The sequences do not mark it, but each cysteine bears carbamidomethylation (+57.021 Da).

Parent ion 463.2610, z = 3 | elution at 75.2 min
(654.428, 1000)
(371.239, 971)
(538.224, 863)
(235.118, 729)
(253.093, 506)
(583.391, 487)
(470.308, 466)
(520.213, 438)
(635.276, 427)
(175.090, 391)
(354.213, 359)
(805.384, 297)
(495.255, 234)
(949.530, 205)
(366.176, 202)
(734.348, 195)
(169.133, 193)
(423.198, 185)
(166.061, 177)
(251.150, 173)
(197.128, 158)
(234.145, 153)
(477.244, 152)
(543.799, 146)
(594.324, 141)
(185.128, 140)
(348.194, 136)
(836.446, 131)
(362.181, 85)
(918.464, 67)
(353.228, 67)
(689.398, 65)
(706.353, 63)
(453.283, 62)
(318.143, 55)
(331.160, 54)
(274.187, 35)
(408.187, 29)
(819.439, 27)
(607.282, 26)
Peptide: DHLGDPVALVPVR 0.99
Calculated mass: 1386.7619 Da; Precursor error: -0.6 ppm; Cleavages seen: 10 of 12; Taxon: Salmo salar; Observed mass: 1386.761 Da; Order not fixed by the main ion series: D1-H2, V12-R13
Fragment assignments: {"274.187": "y2", "371.239": "y3", "470.308": "y4", "583.391": "y5", "654.428": "y6", "253.093": "b2", "366.176": "b3", "423.198": "b4", "538.224": "b5", "635.276": "b6", "318.143": "b6^2", "734.348": "b7", "805.384": "b8", "918.464": "b9", "353.228": "y3-H2O", "354.213": "y3-NH3", "453.283": "y4-NH3", "520.213": "b5-H2O", "607.282": "a6", "706.353": "a7", "169.133": "internal PV-CO", "185.128": "internal AL", "197.128": "internal PV", "251.150": "internal HL"}
Another precursor seems to contribute: AMPHLEIVFNSK (3+, m/z 462.58): y2 234.145, y4 495.255, y5 594.324, y7 836.446, y8 949.530

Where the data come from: Derived from Salmo salar. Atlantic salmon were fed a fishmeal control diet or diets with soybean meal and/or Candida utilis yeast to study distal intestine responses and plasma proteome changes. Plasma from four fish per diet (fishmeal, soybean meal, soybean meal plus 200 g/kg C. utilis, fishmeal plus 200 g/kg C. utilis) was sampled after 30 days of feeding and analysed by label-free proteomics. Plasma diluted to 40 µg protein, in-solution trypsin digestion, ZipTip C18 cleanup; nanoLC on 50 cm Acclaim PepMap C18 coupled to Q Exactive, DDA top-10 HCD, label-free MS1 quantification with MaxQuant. Experimental condition: material: blood plasma. Protease: trypsin. Spectra from Q Exactive.